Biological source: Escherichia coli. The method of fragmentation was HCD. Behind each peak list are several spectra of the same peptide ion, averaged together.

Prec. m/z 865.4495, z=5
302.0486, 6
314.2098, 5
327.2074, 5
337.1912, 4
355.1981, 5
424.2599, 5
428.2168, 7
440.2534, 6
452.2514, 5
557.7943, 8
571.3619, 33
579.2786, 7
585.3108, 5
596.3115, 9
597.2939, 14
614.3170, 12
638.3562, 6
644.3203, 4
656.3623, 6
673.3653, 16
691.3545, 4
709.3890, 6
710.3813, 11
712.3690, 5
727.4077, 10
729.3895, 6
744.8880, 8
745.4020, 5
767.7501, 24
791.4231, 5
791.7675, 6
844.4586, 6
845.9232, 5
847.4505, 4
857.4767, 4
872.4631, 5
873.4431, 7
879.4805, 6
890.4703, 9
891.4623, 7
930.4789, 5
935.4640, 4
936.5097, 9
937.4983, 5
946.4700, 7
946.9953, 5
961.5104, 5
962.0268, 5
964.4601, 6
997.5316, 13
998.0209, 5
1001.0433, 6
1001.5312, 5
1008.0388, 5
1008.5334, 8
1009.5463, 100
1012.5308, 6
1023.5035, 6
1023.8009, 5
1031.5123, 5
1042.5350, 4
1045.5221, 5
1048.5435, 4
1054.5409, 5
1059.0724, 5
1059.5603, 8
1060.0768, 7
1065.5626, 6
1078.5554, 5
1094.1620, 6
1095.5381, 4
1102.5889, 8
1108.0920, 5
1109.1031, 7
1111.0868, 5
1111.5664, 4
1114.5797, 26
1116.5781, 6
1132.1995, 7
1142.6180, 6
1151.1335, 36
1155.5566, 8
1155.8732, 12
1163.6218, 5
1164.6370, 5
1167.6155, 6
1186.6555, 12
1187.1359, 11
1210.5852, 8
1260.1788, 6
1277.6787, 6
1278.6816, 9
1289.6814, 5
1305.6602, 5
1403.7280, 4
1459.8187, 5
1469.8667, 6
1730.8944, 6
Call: SLIDNALYGTQQ(deam)VADTLFAPSVPYANLGLKPSQYDPQKAK
How sure: 45%
Close rivals: SLIDNALYGTQ(deam)QVADTLFAPSVPYANLGLKPSQYDPQKAK [35%]; SLIDNALYGTQQVADTLFAPSVPYAN(deam)LGLKPSQYDPQKAK [5%]
Too few site-determining ions to place the modification firmly.
Protein: Nickel-binding periplasmic protein (nikA, P33590)
Protein positions: 299-338
Peak labels (first sequence): 571.3619 y5; 1289.6814 y11; 1459.8187 y13 +GL; 879.4805 y16++ +ANL; 1009.5463 y18++ +PY; 673.3653 y18+++; 1059.0724 y19++ +V; 1102.5889 y20++ +S; 1151.1335 y21++ +P; 767.7501 y21+++; 1186.6555 y22++ +A; 791.4231 y22+++; 1260.1788 y23++ +F; 314.2098 b3 +SLI; 614.3170 b6 +DNA; 727.4077 b7 +L; 890.4703 b8 +Y; 1048.5435 b10 +GT; 1305.6602 b12 +QQ(deam); 1001.0433 y18-NH3++; 1142.6180 y21-NH3++; 596.3115 b6-H2O; 597.2939 b6-NH3; 709.3890 b7-H2O; 710.3813 b7-NH3; 872.4631 b8-H2O; 873.4431 b8-NH3; 930.4789 b9-NH3; 1031.5123 b10-NH3; 355.1981 int APSV; 428.2168 int QQ(deam)VA; 791.7675 y22+++ M+1; 891.4623 b8 M+1; 1001.5312 y18-NH3++ M+1; 1059.5603 y19++ M+1; 1060.0768 y19++ M+2